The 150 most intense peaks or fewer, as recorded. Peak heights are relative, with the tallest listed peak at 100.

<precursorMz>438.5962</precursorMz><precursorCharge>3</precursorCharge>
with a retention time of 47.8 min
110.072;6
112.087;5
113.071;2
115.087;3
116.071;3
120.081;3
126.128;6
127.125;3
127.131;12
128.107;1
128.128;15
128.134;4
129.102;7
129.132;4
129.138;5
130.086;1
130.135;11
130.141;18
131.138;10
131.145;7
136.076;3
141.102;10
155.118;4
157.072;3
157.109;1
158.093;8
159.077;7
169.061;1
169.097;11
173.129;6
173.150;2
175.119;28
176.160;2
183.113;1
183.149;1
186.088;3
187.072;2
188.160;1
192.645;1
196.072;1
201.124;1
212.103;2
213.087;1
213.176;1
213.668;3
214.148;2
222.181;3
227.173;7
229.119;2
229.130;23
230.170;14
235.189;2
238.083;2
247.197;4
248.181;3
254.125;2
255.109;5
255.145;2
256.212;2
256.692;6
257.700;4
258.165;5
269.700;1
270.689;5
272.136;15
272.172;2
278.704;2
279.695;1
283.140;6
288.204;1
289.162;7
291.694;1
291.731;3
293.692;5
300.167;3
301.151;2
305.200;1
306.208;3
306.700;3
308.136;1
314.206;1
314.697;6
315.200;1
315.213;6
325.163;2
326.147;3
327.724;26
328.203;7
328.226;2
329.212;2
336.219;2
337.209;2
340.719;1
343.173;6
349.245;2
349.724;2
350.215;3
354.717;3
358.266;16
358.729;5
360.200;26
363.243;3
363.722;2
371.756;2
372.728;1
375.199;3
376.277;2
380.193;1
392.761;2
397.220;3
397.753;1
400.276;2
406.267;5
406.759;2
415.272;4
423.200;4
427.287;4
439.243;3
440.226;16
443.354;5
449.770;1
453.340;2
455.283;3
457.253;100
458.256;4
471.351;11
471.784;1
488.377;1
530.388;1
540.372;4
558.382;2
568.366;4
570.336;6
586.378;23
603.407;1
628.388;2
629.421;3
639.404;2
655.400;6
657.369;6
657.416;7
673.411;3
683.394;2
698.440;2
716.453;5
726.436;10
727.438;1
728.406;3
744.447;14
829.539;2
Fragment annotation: 175.119 (y1), 289.162 (y2), 360.200 (y3), 457.253 (y4), 229.130 (y4^2), 570.336 (y5), 657.369 (y6), 728.406 (y7), 471.351 (b2), 586.378 (b3), 293.692 (b3^2), 657.416 (b4), 329.212 (b4^2), 744.447 (b5), 372.728 (b5^2), 157.109 (y1-H2O), 158.093 (y1-NH3), 272.136 (y2-NH3), 343.173 (y3-NH3), 439.243 (y4-H2O), 440.226 (y4-NH3), 453.340 (b2-H2O), 227.173 (b2-H2O^2), 568.366 (b3-H2O), 639.404 (b4-H2O), 726.436 (b5-H2O), 363.722 (b5-H2O^2), 443.354 (a2), 558.382 (a3), 629.421 (a4), 716.453 (a5), 141.102 (int PA-CO), 159.077 (int AS), 169.097 (int PA), 173.129 (int SL-CO), 183.113 (int SL-H2O), 186.088 (int AN), 187.072 (int DA), 201.124 (int SL), 229.119 (int ID), 283.140 (int PAN), 112.087 (immonium R-NH3), 230.170 (intact tag), 126.128 (reporter), 127.125 (reporter), 127.131 (reporter), 128.128 (reporter), 128.134 (reporter), 129.132 (reporter), 129.138 (reporter), 130.135 (reporter), 130.141 (reporter), 131.138 (reporter), 131.145 (reporter), 458.256 (y4 M+1), 727.438 (b5-H2O M+1)
Proposed peptide: K[+229.1629]IDASLPANR
Reliability: tentative, 55%
Other contenders: [+229.1629]-KIDASLPANR, tentative, 40%
Same sequence; the site is what is uncertain.
Taxon: Drosophila melanogaster
Neutral mass: 1312.767 Da

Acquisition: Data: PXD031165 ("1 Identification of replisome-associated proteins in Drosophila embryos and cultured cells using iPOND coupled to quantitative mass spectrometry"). The sample originates from Drosophila melanogaster. Recorded for this sample: extract: iPOND streptavidin pull-down of EdU-labelled nascent chromatin; multiplexed conditions: EdU pulse and thymidine chase replicates. Protease: trypsin. How were the ions fragmented? By HCD.